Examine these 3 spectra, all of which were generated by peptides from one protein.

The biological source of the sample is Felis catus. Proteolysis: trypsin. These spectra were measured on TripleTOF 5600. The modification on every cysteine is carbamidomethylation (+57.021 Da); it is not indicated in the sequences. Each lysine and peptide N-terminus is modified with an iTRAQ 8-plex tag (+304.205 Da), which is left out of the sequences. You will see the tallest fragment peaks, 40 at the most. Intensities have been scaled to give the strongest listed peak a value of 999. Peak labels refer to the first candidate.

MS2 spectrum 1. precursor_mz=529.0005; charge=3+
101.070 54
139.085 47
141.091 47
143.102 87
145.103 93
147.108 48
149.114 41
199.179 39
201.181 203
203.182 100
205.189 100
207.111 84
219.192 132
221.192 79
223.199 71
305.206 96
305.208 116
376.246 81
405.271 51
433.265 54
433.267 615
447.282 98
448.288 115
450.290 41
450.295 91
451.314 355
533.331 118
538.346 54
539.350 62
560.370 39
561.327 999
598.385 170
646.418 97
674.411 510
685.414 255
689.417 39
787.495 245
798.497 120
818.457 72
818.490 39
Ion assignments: {"451.314": "y1", "598.385": "y2", "685.414": "y3", "798.497": "y4", "433.267": "b1", "561.327": "b2", "674.411": "b3", "787.495": "b4", "405.271": "a1", "533.331": "a2", "646.418": "a3", "101.070": "Imm-Q"}
Interpretation: QQILLSFK (0.99)

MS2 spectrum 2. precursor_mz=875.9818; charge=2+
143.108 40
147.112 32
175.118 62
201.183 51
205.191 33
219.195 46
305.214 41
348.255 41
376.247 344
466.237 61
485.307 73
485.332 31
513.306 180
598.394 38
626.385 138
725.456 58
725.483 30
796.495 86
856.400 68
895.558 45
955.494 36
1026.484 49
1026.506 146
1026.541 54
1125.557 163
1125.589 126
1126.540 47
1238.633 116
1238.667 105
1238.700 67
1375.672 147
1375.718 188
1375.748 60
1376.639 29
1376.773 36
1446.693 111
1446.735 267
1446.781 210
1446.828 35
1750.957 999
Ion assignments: {"175.118": "y1", "466.237": "y3", "856.400": "y6", "1026.506": "y8", "1125.557": "y9", "1238.633": "y10", "1375.718": "y11", "376.247": "b1", "513.306": "b2", "626.385": "b3", "725.456": "b4", "796.495": "b5", "895.558": "b6", "348.255": "a1", "485.307": "a2", "598.394": "a3"}
Interpretation: AHLVAVFNEYQR (0.99)

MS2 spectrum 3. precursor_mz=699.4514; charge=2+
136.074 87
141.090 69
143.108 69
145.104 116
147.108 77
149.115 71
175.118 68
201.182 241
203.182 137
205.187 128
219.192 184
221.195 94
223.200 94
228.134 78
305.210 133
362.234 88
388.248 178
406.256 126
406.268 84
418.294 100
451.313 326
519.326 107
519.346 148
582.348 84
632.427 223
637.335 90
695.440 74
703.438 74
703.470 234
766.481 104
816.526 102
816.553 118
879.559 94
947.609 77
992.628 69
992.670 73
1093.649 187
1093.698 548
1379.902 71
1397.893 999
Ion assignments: {"451.313": "y1", "582.348": "y2", "695.440": "y3", "766.481": "y4", "879.559": "y5", "992.628": "y6", "406.256": "b1", "519.346": "b2", "632.427": "b3", "703.470": "b4", "816.553": "b5", "947.609": "b6", "1397.893": "parent", "305.210": "tag ion"}
Interpretation: TILALMK (0.99)

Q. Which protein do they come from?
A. Annexin (ANXA11, A0ABI7Z3U0).

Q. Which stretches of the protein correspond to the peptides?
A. QQILLSFK (260-267), TILALMK (289-295), AHLVAVFNEYQR (413-424).

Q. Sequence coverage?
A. 27 of the 529 residues, or 5%.